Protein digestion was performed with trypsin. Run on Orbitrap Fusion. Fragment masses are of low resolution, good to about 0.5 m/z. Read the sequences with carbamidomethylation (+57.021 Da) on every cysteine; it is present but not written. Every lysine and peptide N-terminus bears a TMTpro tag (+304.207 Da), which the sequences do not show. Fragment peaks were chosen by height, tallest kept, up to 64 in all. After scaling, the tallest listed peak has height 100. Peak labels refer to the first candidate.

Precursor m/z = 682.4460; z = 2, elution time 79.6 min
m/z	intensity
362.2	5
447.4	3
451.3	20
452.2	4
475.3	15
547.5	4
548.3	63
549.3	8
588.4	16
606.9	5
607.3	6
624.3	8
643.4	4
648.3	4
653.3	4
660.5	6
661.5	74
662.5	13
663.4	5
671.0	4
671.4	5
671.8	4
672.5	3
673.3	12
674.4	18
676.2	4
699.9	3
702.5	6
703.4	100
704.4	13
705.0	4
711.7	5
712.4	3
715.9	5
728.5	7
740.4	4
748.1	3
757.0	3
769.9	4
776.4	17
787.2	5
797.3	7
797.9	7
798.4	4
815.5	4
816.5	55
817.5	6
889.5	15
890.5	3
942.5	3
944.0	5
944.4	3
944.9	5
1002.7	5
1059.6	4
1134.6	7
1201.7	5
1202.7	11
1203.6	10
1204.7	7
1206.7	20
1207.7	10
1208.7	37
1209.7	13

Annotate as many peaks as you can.
- 451.3: y1
- 548.3: y2
- 661.5: y3
- 776.4: y4
- 889.5: y5
- 1002.7: y6
- 362.2: b1
- 475.3: b2
- 588.4: b3
- 703.4: b4
- 816.5: b5
- 643.4: y3-H2O
- 447.4: a2
- 673.3: precursor-H2O++
- 452.2: y1 13C
- 549.3: y2 13C
- 662.5: y3 13C
- 704.4: b4 13C
- 817.5: b5 13C
- 890.5: y5 13C

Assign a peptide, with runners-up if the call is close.
GILDLPK
Confidence: 0.99
Not ruled out: none in contention

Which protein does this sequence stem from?
Mucin-like 1 (MUCL1, A0A0E4FJP8), residues 80 to 86; the same sequence is also encoded elsewhere (other genes: 1).

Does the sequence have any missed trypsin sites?
Missed cleavages: none.